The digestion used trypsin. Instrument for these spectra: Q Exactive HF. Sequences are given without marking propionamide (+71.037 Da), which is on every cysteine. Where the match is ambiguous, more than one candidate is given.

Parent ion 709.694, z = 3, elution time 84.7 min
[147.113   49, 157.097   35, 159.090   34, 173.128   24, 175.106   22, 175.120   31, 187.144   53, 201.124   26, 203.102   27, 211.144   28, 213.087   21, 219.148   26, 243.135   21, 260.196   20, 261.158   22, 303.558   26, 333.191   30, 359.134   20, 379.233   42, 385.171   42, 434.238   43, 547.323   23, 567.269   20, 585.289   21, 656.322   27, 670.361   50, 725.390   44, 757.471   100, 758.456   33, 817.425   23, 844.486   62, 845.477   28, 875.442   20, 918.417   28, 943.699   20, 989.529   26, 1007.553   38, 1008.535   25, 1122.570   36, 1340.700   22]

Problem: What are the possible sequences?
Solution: TTPTGETVAFDYSPLITWK (confidence 99%)

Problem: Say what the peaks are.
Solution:
147.11 y1
159.09 W immonium
173.13 int TV-CO
175.11 a2
201.12 int TV
203.10 b2
211.14 int PL
333.19 y2
379.23 y6++
385.17 int PTGE
434.24 y3
547.32 y4
585.29 int PTGETV
844.49 y7
1007.55 y8
1122.57 y9
1340.70 y11